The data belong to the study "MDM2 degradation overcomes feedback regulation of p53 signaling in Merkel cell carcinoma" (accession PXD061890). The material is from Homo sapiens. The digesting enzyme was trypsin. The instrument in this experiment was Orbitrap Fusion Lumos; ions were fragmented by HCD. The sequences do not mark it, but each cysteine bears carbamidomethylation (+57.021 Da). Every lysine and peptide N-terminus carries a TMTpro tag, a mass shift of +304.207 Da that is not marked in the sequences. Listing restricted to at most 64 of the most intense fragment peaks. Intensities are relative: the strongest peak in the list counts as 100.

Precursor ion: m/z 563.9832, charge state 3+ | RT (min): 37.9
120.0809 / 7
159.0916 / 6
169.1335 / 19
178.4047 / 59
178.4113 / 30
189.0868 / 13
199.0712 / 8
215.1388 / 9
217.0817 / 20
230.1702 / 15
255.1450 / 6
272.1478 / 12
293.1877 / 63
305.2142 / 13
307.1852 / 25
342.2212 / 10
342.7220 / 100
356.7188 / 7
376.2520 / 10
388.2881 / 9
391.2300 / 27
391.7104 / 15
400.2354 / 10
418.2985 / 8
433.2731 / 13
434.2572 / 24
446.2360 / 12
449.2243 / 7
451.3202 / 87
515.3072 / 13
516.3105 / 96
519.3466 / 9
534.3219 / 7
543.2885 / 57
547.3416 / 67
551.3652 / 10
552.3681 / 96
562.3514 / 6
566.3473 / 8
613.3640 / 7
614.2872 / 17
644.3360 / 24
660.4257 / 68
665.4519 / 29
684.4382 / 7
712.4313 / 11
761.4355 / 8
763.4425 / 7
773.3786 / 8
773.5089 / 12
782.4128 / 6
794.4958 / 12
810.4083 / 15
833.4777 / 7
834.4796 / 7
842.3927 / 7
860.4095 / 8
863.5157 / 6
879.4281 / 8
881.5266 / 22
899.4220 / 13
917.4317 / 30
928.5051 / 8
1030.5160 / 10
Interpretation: ELILGSETPSSPR
How sure: 99%
Other candidates: none
Calculated mass: 1688.9270 Da
Backbone bonds with an ion: 9 of 12
From protein: Adrenocortical dysplasia protein homolog (ACD, Q96AP0)
Location: 15-27
Organism: Homo sapiens
Neutral mass: 1688.928 Da
Peak identities: y2-NH3+ at 255.1450, y5++ at 272.1478, whole tag at 305.2142, b1+ at 434.2572, y4+ at 446.2360, a2+ at 519.3466, y5+ at 543.2885, b2+ at 547.3416, y6+ at 644.3360, b3+ at 660.4257, y7+ at 773.3786, b4+ at 773.5089, y8-H2O+ at 842.3927, y8+ at 860.4095, y9-H2O+ at 899.4220, y9+ at 917.4317, y10+ at 1030.5160